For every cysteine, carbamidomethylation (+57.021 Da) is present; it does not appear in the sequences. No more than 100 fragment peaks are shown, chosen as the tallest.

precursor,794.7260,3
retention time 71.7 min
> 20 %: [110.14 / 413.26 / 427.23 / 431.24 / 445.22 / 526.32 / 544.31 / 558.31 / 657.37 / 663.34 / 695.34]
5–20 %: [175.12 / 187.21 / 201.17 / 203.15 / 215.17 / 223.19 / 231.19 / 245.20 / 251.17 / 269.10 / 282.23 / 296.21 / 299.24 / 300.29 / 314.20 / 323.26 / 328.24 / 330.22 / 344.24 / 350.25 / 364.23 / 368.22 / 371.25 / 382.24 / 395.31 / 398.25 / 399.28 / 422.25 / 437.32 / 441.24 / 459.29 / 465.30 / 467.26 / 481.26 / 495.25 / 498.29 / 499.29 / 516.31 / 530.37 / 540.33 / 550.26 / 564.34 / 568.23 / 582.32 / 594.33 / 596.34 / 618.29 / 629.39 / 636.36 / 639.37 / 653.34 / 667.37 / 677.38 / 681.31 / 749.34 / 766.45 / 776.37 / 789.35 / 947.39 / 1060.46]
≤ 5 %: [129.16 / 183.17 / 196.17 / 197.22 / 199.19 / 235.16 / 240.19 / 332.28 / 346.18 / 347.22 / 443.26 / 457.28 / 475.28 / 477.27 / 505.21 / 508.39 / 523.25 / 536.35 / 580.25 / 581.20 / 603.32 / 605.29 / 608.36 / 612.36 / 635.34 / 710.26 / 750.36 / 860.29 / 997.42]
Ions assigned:
175.12  y1 +R
475.28  y4 +QAT
603.32  y5 +Q
789.35  y6 +W
395.31  y6++
947.39  y8 +SA
1060.46  y9 +L
251.17  b2 +HI
350.25  b3 +V
581.20  b5 +CA
710.26  b6 +E
605.29  b10++
330.22  y3-NH3
457.28  y4-H2O
596.34  b10-H2O++
223.19  a2
110.14  imm H
Likeliest peptide: HIVCAENEQQLLSAWQQATR (high, 90%)
Modifications: only the fixed ones
Calculated mass: 2381.1546 Da
Matched intensity: 14%
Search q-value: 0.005
Neutral mass: 2381.156 Da

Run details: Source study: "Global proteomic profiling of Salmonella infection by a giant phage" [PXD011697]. The sample analysed here came from Salmonella phage SPN3US. The peptides come from proteins digested with trypsin. Spectra were acquired on Orbitrap Fusion Lumos. Fragments were measured at unit resolution, so match them within 0.5 m/z.